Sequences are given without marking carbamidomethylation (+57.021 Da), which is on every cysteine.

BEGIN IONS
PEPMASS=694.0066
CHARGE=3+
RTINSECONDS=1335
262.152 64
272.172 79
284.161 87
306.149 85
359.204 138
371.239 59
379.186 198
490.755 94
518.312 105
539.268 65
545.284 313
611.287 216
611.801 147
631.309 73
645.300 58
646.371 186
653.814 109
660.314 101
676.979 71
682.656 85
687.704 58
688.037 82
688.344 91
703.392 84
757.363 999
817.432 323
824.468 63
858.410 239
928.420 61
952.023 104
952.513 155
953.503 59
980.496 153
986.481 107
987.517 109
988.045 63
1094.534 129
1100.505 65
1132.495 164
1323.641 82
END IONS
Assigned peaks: 272.172 y2, 359.204 y3, 371.239 b3, 379.186 y6^2, 490.755 b8^2, 518.312 b4, 539.268 b9-NH3^2, 545.284 y4, 611.801 b10^2, 646.371 b5, 653.814 b11-NH3^2, 660.314 y5, 703.392 b6, 757.363 y6, 817.432 b7, 858.410 y7, 980.496 b8, 986.481 y8, 1094.534 b9, 1100.505 y9, 1323.641 b11
Best hit: RLTFQGNYNQTPDWSPR
ID confidence: 0.99
PTMs: none | Error: +2.8 ppm | Backbone bonds with an ion: 13 of 16 | Precursor neutral mass: 2078.998 Da

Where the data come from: This one is from Myxococcus xanthus. Digest: trypsin. Which instrument and fragmentation? Orbitrap Exploris 480 and HCD.